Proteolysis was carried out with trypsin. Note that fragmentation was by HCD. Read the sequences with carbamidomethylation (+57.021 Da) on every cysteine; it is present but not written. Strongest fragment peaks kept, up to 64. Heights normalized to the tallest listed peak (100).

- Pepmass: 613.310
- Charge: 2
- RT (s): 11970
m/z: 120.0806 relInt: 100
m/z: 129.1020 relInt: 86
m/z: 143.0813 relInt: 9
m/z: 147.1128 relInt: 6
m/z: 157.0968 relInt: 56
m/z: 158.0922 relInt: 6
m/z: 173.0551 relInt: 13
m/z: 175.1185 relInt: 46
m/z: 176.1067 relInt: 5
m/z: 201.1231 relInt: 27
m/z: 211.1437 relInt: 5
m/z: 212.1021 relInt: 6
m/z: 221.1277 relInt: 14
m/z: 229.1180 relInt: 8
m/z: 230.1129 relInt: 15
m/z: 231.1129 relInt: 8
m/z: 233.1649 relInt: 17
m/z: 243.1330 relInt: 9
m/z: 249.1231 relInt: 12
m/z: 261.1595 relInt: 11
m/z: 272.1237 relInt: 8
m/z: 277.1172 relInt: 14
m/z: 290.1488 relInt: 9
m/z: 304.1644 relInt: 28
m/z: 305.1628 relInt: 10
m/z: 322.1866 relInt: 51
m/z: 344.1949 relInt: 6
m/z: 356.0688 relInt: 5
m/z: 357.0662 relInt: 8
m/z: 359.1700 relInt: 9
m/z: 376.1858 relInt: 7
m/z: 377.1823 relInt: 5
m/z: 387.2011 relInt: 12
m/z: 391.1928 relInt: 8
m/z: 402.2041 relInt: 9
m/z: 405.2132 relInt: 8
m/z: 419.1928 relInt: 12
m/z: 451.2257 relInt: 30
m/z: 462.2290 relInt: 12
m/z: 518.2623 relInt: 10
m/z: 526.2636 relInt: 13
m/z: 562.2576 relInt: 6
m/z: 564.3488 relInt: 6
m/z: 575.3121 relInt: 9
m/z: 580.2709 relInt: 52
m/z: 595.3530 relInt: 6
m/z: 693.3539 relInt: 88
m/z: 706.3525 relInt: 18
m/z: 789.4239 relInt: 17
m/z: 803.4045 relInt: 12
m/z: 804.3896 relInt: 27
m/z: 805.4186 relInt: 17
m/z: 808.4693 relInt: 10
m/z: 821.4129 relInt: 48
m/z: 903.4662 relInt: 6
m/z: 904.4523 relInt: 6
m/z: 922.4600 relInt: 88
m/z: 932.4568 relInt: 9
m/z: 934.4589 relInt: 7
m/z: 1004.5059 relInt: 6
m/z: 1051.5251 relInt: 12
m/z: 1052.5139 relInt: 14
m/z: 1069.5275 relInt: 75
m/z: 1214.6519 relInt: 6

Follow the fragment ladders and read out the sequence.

Charge 2+ and m/z 613.310 put the neutral mass of the precursor at 1224.605 Da.

y-ion ladder, read starting at the C-terminus, from H2O plus a proton (19.018):
y1 175.1185: +156.1007 = R
y2 322.1866: +147.0681 = F
y3 451.2257: +129.0391 = E
y4 580.2709: +129.0452 = E
y5 693.3539: +113.0830 = L/I
y6 821.4129: +128.0590 = Q
y7 922.4600: +101.0471 = T
y8 1069.5275: +147.0675 = F
Remaining mass between the last y ion and MH+: 156.09 = tentatively R, or G + V, order unknown

b series, N-terminal residue first, counted from a proton (1.007):
b ion 157.0968: +156.0895 = tentatively R, or G + V, order unknown
b ion 304.1644: +147.0676 = F
b ion 405.2132: +101.0488 = T

Result: <gap 156.0895>FTQLEEFR, incomplete where a mass is shown. Any L could be I.

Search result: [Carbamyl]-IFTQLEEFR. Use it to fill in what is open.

156.0895 Da is [Carbamyl]-I, whose residues add up to 156.090.
Peptide mass: 1224.614 Da (calculated).

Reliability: almost certain
Annotated peaks:
- y1, 175.1185
- y2, 322.1866
- y3, 451.2257
- y4, 580.2709
- y5, 693.3539
- y6, 821.4129
- y7, 922.4600
- y8, 1069.5275
- b1, 157.0968
- b2, 304.1644
- b3, 405.2132
- y1-NH3, 158.0922
- y2-NH3, 305.1628
- y4-H2O, 562.2576
- y6-H2O, 803.4045
- y6-NH3, 804.3896
- y6-H2O++, 402.2041
- y8-H2O++, 526.2636
- b3-H2O, 387.2011
- a1, 129.1020
- internal TQ-H2O, 212.1021
- internal FT-CO, 221.1277
- internal TQ, 230.1129
- internal FT-H2O, 231.1129
- internal LE, 243.1330
- internal FT, 249.1231
- internal EF, 277.1172
- internal FTQ-H2O, 359.1700
- internal FTQ, 377.1823
- imm. F, 120.0806